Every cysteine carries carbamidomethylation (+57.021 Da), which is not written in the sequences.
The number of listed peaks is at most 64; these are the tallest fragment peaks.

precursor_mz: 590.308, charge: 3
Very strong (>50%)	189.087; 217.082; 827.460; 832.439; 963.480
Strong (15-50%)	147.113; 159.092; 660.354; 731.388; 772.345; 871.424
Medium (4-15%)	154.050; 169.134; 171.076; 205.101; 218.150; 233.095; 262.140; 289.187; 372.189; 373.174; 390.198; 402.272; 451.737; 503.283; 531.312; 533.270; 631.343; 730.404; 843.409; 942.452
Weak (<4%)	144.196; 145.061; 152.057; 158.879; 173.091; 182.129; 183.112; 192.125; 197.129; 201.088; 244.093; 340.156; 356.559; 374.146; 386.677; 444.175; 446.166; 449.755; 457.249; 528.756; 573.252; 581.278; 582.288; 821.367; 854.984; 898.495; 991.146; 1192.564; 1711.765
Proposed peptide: EERVEEVAPVQEQVK - confident
PTMs: none
Calculated mass: 1767.9003 Da
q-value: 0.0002
Source protein: Nucleolar protein 16 (CELE_F49E2.5, A0A4V0IKJ7)
Residues: 535-549
Order taken from the database: E1-E6, E12-V14
Fragment assignments: 147.11 -> y1; 503.28 -> y4; 631.34 -> y5; 730.40 -> y6; 827.46 -> y7; 898.50 -> y8; 449.76 -> y8^2; 772.35 -> b6; 386.68 -> b6^2; 871.42 -> b7; 942.45 -> b8; 582.29 -> int. PVQEQ

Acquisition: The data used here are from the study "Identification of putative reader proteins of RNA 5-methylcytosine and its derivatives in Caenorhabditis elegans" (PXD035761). Sample from Caenorhabditis elegans. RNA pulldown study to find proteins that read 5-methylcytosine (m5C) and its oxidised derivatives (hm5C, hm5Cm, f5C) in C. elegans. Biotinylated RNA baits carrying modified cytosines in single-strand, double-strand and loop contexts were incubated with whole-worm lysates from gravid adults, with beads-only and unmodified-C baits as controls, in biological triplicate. Recorded for this sample: material: whole worm lysate, RNA bait pulldown; time: gravid adult; medium: NGM plates with E. coli HB101. enzyme=trypsin. Instrument of acquisition: Q Exactive. Multiply charged fragments may be listed at their singly charged m/z, since the data were charge-deconvoluted.